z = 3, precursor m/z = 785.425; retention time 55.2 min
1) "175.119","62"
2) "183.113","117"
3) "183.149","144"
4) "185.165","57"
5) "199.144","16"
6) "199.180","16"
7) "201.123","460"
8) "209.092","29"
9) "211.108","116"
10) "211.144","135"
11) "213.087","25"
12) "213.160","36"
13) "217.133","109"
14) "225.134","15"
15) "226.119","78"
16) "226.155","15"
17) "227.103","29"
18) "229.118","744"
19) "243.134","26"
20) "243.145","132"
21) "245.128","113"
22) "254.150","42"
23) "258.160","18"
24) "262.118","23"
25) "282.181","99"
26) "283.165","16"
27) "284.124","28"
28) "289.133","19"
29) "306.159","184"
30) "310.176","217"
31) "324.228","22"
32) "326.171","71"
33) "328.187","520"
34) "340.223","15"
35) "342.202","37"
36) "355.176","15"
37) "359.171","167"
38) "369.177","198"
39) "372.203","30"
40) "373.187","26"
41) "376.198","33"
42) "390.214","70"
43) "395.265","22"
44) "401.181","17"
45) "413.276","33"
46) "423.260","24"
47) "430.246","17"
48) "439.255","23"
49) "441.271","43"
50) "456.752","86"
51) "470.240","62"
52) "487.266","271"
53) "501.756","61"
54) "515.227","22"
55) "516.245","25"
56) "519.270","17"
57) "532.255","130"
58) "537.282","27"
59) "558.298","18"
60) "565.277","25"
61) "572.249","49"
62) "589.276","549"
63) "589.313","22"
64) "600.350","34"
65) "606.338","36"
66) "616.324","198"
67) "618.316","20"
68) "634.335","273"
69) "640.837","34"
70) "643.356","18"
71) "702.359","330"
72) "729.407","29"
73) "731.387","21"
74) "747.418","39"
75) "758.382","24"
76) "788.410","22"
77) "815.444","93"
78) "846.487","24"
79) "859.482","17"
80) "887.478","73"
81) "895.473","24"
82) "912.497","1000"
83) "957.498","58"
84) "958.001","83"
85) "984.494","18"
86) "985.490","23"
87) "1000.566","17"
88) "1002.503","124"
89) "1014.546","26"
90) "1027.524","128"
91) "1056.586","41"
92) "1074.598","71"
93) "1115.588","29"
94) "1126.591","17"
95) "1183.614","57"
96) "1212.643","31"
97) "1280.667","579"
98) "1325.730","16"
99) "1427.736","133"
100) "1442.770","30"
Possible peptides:
* EVVLPFNKFPGVDPLLGPEMR, 99%
Molecular formula: C110H172N26O29S | Backbone bonds with an ion: 15 of 20 | Species: Aliivibrio salmonicida | Order not fixed by the main ion series: E1-V2, P5-K8, P18-E19
Peak annotations: 175.12 y(1); 183.15 int LP-CO; 185.17 int VL-CO; 199.14 int VV; 201.12 a(2); 209.09 int PE-H2O; 211.11 b(2)-H2O; 211.14 int LP; 213.09 int DP; 213.16 int VL; 217.13 int PF-CO; 227.10 int PE; 229.12 b(2); 243.15 int NK; 245.13 int PF; 254.15 int PGV; 262.12 int FN; 284.12 int GPE; 289.13 y(2)-NH3; 306.16 y(2); 310.18 b(3)-H2O; 324.23 int PLL; 326.17 int DPL; 328.19 b(3); 359.17 int PFN; 369.18 int PGVD; 390.21 int FNK; 413.28 a(4); 423.26 b(4)-H2O; 430.25 int KFPG; 439.26 int DPLL; 441.27 b(4); 456.75 y(8)(2+); 487.27 int PFNK; 515.23 y(4)-NH3; 532.26 y(4); 537.28 int FNKF; 572.25 y(5)-NH3; 589.28 y(5); 634.34 int PFNKF; 640.84 y(12)(2+); 702.36 y(6); 731.39 int PFNKFP; 815.44 y(7); 895.47 y(8)-NH3; 912.50 y(8); 957.50 y(17)(2+); 958.00 y(17)(2+)+i; 1027.52 y(9); 1056.59 b(9)-H2O; 1074.60 b(9); 1126.59 y(10); 1183.61 y(11); 1280.67 y(12); 1427.74 y(13); 1442.77 b(13)

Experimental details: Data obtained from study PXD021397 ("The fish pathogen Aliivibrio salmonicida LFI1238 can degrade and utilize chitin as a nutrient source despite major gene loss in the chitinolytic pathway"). The sample analysed here came from Aliivibrio salmonicida LFI1238. Experimental condition: strain: LFI1238; medium: minimal medium with 1% beta-chitin as sole carbon source; time: mid-exponential phase. The protein sample was treated with trypsin for digestion. Fragment spectra were generated by HCD and measured on Q Exactive.